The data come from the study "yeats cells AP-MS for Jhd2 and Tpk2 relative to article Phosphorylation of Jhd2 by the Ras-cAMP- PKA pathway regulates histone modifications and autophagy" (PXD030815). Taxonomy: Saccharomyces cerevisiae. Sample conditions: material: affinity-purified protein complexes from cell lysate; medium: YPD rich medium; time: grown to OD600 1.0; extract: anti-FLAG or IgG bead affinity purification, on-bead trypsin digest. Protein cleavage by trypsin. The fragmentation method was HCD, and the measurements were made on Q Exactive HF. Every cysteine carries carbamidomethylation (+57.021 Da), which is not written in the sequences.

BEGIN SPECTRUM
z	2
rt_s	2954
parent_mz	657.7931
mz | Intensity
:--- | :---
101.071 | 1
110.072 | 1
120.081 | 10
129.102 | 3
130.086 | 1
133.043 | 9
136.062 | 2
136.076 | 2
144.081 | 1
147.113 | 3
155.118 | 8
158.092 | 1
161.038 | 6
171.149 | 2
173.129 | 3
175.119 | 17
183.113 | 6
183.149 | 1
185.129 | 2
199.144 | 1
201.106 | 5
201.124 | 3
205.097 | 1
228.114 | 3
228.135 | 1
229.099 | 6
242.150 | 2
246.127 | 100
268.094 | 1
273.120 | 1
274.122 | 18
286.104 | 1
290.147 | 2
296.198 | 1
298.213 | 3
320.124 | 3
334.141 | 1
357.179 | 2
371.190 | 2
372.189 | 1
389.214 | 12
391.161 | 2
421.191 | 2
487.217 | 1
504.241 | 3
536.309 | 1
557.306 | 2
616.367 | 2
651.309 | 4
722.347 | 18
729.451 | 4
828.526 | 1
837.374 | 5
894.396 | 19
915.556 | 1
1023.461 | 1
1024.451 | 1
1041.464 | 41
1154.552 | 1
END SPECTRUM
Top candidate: CIFGDAFDVDR
Chance of being right: 99%
Other possibilities: n/a
PTMs: only the fixed ones; Precursor error: +0.5 ppm; Matched intensity: 76%; Backbone bonds with an ion: 10 of 10; Protein match: Large ribosomal subunit protein uL1A (RPL1A, P0CX43); Protein's organism: Saccharomyces cerevisiae; Observed mass: 1313.572 Da
Fragment matches: 246.127: a2, 1041.464: y9, 894.396: y8, 722.347: y6, 274.122: b2, 175.119: y1, 389.214: y3, 120.081: imm F, 133.043: a1, 837.374: y7, 651.309: y5, 504.241: y4, 320.124: internal FGD, 290.147: y2, 421.191: b3, 391.161: internal FGDA, 273.120: y2-17, 1154.552: y10, 205.097: internal FG, 158.092: y1-17, 334.141: internal DAF, 372.189: y3-17, 487.217: y4-17, 1023.461: y9-18